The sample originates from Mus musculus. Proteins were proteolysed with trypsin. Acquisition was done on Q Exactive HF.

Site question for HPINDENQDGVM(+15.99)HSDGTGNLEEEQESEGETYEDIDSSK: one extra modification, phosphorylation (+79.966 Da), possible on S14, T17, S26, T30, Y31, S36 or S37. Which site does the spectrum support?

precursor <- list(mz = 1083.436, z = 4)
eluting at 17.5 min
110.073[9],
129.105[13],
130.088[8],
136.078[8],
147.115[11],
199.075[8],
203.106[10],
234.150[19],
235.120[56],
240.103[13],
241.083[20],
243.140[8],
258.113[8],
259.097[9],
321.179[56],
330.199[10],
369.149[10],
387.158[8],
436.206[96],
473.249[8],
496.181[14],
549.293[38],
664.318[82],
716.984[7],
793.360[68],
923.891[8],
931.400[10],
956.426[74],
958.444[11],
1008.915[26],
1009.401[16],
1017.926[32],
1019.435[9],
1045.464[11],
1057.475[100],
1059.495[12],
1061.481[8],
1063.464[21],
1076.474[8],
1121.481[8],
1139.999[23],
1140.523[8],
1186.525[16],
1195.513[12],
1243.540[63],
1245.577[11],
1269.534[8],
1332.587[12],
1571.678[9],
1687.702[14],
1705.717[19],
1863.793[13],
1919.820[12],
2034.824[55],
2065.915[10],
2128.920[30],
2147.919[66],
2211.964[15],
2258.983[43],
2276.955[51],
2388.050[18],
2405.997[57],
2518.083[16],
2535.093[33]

S26, not T30, is consistent with y(9) at 1057.475, y(10) at 1186.525 and y(11) at 1243.540. y(8) at 956.426, y(9) at 1057.475 and y(11) at 1243.540 can be matched with the modification on S26, but not with it on Y31. The ions b(19) at 2034.824, b(20) at 2147.919 and b(22) at 2405.997 fit S26 and not T17. Modified at S26: HPINDENQDGVM(+15.99)HSDGTGNLEEEQES(+79.97)EGETYEDIDSSK.

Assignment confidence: 95%
What each peak is: 147.12 -> y(1); 234.15 -> y(2); 321.18 -> y(3); 436.21 -> y(4); 549.29 -> y(5); 664.32 -> y(6); 793.36 -> y(7); 956.43 -> y(8); 1057.48 -> y(9); 1186.53 -> y(10); 1243.54 -> y(11); 235.12 -> b(2); 1063.46 -> b(9); 1705.72 -> b(15); 1863.79 -> b(17); 2034.82 -> b(19); 1017.93 -> b(19) 2+; 2147.92 -> b(20); 2276.96 -> b(21); 2406.00 -> b(22); 2535.09 -> b(23); 931.40 -> b(25) 3+; 129.11 -> y(1)-H2O; 130.09 -> y(1)-NH3; 330.20 -> b(3)-H2O; 1687.70 -> b(15)-H2O; 923.89 -> b(17)-NH3 2+; 1008.92 -> b(19)-H2O 2+; 1009.40 -> b(19)-NH3 2+; 2258.98 -> b(21)-H2O; 110.07 -> H immonium; 136.08 -> Y immonium